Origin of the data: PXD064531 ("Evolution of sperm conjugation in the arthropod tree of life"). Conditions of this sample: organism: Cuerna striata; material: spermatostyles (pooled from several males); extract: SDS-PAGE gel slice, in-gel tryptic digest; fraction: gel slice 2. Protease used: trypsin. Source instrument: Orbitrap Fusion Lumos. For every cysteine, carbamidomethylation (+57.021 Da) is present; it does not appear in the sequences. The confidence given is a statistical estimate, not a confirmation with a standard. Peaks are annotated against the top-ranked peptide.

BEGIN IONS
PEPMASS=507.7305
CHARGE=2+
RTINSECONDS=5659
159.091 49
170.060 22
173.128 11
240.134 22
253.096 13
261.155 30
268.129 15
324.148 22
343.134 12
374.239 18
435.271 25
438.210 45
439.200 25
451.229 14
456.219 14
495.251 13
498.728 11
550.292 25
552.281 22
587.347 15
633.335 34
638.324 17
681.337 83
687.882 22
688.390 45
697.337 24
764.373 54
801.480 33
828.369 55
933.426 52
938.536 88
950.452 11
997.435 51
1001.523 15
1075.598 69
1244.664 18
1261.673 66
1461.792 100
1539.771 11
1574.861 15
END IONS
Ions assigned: 159.091: imm W | 435.271: y3 | 498.728: parent-H2O++ | 550.292: y4 | 633.335: y5-CH4SO | 697.337: y5 | 764.373: y6-CH4SO | 828.369: y6
Ranking:
1. WMM[+15.9949]DFIR (weak)
2. WM[+15.9949]MDFIR (weak)
Positional isomers that this scan does not fully resolve.
Precursor neutral mass: 1013.446 Da
Probably co-isolated: QGVGNLSIWHHLTNVLNK (4+, m/z 508.28): 261.155: y2 | 374.239: y3 | 456.219: b5 | 587.347: y5 | 801.480: y7 | 938.536: y8 | 1075.598: y9 | 1261.673: y10 | 1461.792: y12